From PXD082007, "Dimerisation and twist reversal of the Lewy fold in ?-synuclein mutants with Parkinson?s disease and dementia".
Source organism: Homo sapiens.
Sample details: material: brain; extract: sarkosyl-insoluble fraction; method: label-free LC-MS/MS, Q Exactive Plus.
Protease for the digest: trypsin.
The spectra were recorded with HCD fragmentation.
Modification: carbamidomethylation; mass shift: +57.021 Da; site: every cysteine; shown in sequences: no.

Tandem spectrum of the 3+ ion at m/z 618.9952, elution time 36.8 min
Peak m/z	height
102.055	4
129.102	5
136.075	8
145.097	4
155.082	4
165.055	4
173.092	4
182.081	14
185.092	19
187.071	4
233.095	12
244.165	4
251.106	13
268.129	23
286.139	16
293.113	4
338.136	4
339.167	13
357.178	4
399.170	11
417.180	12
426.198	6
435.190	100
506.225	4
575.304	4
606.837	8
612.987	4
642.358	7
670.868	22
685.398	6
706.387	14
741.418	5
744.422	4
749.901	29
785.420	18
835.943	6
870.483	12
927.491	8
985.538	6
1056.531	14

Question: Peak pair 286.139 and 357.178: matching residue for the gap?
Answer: Measured gap 71.039 versus residue mass 71.037: a match to alanine (A).

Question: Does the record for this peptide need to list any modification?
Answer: Modified: yes (acetylation on the N-terminus).

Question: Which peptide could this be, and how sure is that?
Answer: (+42.01)-AATASAGAGGIDGKPRTSPK
Confidence: confident

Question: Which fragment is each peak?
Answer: 244.165 -> y2, 685.398 -> y6, 985.538 -> y9, 606.837 -> y12 2+, 642.358 -> y13 2+, 670.868 -> y14 2+, 706.387 -> y15 2+, 749.901 -> y16 2+, 785.420 -> y17 2+, 835.943 -> y18 2+, 185.092 -> b2, 286.139 -> b3, 357.178 -> b4, 129.102 -> y1-H2O, 268.129 -> b3-H2O, 339.167 -> b4-H2O, 426.198 -> b5-H2O, 612.987 -> parent-H2O 3+, 145.097 -> int(AT-CO), 155.082 -> int(AT-H2O), 173.092 -> int(AT)

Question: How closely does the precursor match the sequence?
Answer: That is an error of +2.3 ppm, since the calculated m/z is 618.9938.